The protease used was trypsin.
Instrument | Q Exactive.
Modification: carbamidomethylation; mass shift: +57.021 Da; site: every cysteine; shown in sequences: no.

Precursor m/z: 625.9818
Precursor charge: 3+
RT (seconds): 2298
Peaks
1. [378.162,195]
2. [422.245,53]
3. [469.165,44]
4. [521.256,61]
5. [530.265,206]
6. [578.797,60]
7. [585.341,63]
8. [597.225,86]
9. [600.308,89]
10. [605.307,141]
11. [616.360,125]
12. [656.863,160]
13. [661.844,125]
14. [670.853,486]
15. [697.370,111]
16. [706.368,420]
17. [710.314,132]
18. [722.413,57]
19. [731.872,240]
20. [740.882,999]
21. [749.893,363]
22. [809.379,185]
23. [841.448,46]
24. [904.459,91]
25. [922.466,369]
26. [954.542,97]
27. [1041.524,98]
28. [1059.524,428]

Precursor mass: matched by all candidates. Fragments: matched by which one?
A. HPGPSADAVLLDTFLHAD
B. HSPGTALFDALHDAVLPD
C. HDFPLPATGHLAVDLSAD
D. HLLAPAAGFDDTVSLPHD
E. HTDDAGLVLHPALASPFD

The peptide is HTDDAGLVLHPALASPFD (E). The number of matched b and y ions is 0 for A, 0 for B, 0 for C, 1 for D and 12 for E.

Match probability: 0.99
Fragment ions: y3 at 378.162; b4 at 469.165; b10-H2O++ at 521.256; b10++ at 530.265; b11++ at 578.797; b6 at 597.225; b12-H2O++ at 605.307; b13-H2O++ at 661.844; b13++ at 670.853; b14-H2O++ at 697.370; b14++ at 706.368; b7 at 710.314; b15-H2O++ at 740.882; b15++ at 749.893; b8 at 809.379; b9-H2O at 904.459; b9 at 922.466; b10-H2O at 1041.524; b10 at 1059.524